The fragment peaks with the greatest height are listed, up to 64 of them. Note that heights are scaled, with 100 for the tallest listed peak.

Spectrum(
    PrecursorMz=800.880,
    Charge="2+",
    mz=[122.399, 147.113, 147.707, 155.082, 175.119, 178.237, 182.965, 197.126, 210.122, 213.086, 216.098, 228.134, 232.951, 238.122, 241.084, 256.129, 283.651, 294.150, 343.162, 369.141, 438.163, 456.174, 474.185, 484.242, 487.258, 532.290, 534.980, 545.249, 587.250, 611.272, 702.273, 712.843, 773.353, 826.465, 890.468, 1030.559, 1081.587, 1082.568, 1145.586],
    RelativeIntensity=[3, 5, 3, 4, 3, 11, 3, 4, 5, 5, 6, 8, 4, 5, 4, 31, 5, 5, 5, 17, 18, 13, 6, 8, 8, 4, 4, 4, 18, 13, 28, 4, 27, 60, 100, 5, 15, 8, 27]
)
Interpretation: [Gln->pyro-Glu]-QEQSPGTPGSELLM[Oxidation]K, 90%
Modifications: cyclisation to pyroglutamate on the N-terminus and oxidation on M14 | Calculated mass: 1599.7450 Da | Share of listed intensity explained: 63% | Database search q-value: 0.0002 | From protein: Signal recognition particle subunit SRP72 (LOC113495185, A0A7E5VMR2) | Measured neutral mass: 1599.745 Da | Order taken from the database: Q1-E2, P5-T7, P8-L13
Ion assignments: 147.11 -> y1, 213.09 -> a2, 241.08 -> b2, 256.13 -> internal PGT, 294.15 -> y2, 343.16 -> internal SPGT, 369.14 -> b3, 438.16 -> b4-H2O, 456.17 -> b4, 484.24 -> internal PGSEL, 487.26 -> y9-H2O++, 826.47 -> y8-CH4SO, 890.47 -> y8, 1081.59 -> y11-CH4SO, 1145.59 -> y11

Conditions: Species in the dataset: Spodoptera frugiperda and Trichoplusia ni. Sample details: strain: High Five; material: cells; extract: tryptic peptides, high pH reversed-phase prefractionated; method: MaxQuant Andromeda peak list, HCD FTMS. The enzyme used for digestion was trypsin. Fragments with a clear isotope pattern were recalculated as singly charged ions.